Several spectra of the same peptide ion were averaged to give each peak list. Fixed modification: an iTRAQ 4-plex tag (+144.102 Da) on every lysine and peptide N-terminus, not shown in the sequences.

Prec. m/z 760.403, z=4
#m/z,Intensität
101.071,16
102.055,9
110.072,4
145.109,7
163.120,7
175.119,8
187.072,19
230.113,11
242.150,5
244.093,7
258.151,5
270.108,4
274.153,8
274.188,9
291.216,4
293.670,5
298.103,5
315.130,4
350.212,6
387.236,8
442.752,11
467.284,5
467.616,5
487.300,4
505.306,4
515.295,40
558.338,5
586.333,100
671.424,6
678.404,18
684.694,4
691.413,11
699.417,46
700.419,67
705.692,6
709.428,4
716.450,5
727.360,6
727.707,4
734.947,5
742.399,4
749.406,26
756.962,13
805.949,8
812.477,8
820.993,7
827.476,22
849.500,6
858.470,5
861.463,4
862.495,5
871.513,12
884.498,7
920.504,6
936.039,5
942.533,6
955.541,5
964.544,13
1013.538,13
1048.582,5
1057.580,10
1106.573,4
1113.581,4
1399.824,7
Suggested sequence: ELQALQGEGETQLPEGQKKTS[Phospho]VR
Estimated confidence: moderate, 80%
Not ruled out: ELQALQGEGETQLPEGQKKT[Phospho]SVR, very weak, 20%
Source protein: Unconventional myosin-VIIa (Myo7a, P97479) | Position in protein: 1086-1108 | Organism: Mus musculus
Fragment matches (first sequence):
- y1, 175.119
- y2, 274.188
- y10(2+), 749.406
- y11(2+), 805.949
- y13(2+), 920.504
- y17(2+), 1106.573
- b1, 274.153
- b2, 387.236
- b3, 515.295
- b4, 586.333
- b5, 699.417
- b6, 827.476
- b7, 884.498
- b8, 1013.538
- y5-H3PO4, 716.450
- y10-H3PO4, 1399.824
- y10-H3PO4(2+), 700.419
- y11-H3PO4(2+), 756.962
- y12-H3PO4(2+), 820.993
- y12-NH3(2+), 861.463
- y13-H3PO4(2+), 871.513
- y14-H3PO4(2+), 936.039
- y15-H3PO4(2+), 964.544
- y17-H3PO4(2+), 1057.580
- a3, 487.300
- a4, 558.338
- a5, 671.424
- internal GE, 187.072
- internal TQ, 230.113
- internal LQ, 242.150
- internal GEG, 244.093
- internal QGE, 315.130
- Imm-Q, 101.071
- Imm-E, 102.055
- intact tag, 145.109

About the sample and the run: The sample analysed here came from Mus musculus. Fragmentation technique: HCD.